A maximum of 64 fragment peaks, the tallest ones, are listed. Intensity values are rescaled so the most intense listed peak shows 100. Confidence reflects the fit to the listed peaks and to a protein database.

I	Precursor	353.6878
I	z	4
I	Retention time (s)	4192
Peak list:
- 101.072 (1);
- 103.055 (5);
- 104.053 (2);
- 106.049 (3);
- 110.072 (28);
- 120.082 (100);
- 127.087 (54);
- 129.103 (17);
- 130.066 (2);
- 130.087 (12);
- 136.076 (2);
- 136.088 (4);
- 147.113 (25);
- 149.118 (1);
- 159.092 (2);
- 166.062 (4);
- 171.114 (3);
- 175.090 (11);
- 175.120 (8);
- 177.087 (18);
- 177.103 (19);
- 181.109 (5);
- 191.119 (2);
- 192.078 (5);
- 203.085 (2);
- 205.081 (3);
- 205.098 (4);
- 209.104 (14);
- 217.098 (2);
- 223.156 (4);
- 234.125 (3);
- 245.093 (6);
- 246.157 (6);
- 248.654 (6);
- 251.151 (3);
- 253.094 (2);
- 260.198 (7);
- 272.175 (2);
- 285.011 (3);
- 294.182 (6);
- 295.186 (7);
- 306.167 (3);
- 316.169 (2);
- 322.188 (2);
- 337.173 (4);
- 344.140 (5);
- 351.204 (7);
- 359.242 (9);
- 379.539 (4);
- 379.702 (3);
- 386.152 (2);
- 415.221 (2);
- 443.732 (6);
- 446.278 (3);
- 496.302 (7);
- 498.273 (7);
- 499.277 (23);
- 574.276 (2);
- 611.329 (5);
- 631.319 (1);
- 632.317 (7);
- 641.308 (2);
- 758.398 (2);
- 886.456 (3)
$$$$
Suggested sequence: GFAHLGAFDHIAR
Probability: 99%
Molecular formula: C65H94N20O16 | Calculated mass: 1410.7157 Da | Matched intensity: 47% | Backbone bonds with an ion: 10 of 12 | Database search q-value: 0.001 | From protein: Nuc2p (NUC2, Q5AH07) | Protein positions: 443-455 | Measured neutral mass: 1410.722 Da | Termini: one end was not made by the enzyme | Stretches of unproven order: G1-F2, H4-L5
Annotated peaks:
175.12 y1
246.16 y2
359.24 y3
496.30 y4
248.65 y4^2
611.33 y5
306.17 y5^2
758.40 y6
379.70 y6^2
415.22 y7^2
886.46 y8
443.73 y8^2
379.54 y10^3
205.10 b2
177.10 a2
171.11 int LG
181.11 int AH-CO
209.10 int AH
223.16 int HL-CO
251.15 int HL
253.09 int DH
322.19 int AHL
110.07 imm(H)
120.08 imm(F)

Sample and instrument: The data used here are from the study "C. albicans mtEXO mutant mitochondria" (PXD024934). The sample is from Candida albicans. Sample conditions: material: isolated mitochondria; extract: FASP trypsin digest. Enzymatic digestion was performed using trypsin. Precursors were fragmented using HCD; instrument: LTQ Orbitrap Elite.